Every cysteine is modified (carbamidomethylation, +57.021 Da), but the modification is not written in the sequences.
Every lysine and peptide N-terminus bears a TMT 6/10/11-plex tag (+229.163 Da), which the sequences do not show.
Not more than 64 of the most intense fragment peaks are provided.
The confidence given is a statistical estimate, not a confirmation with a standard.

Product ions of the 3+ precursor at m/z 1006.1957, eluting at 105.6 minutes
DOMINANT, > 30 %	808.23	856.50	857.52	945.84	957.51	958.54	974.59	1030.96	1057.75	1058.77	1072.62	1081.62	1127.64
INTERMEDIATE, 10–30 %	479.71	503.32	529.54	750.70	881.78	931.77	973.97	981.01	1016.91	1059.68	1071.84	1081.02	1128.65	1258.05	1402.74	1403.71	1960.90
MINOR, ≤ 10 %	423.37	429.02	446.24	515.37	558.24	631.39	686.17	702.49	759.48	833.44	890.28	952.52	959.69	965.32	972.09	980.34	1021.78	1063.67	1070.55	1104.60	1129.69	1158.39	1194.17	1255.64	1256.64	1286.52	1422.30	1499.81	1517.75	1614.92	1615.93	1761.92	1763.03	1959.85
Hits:
#1 KEELVPSEEDFQGITPGAQGPSSR (0.99)
Formula: C125[13C]8H212N32[15N]2O45
Precursor mass error: +3.2 ppm
Backbone bonds with an ion: 15 of 23
Protein's organism: Homo sapiens
Order not fixed by the main ion series: K1-E3, L4-V5, S7-E8, P16-G17, P21-R24
Peak annotations: 423.37: b(3)^2; 429.02: y(9)^2; 446.24: y(4); 479.71: b(4)^2 or y(10)^2; 503.32: y(5); 529.54: b(5)^2; 631.39: y(6); 686.17: b(8)^2; 702.49: y(7); 750.70: b(9)^2 or y(15)-H2O^2; 808.23: b(10)^2; 856.50: y(9); 857.52: y(9) iso1; 881.78: b(11)^2; 931.77: y(18)^2; 945.84: b(12)^2; 957.51: y(10); 973.97: b(13)^2; 1030.96: b(14)^2; 1057.75: b(5); 1058.77: b(5) iso1; 1070.55: y(11); 1081.02: b(15)^2; 1127.64: y(12); 1128.65: y(12) iso1; 1158.39: b(17)^2; 1255.64: y(13); 1256.64: y(13) iso1; 1258.05: b(19)^2; 1402.74: y(14); 1403.71: y(14) iso1; 1517.75: y(15); 1614.92: b(10); 1615.93: b(10) iso1; 1761.92: b(11); 1763.03: b(11) iso1; 1959.85: y(19)

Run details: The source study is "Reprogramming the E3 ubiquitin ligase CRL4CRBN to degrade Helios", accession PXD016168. Sample species: Homo sapiens. Digested with trypsin. Measured on Orbitrap Fusion Lumos (CID). Fragment m/z values are accurate only to about 0.5.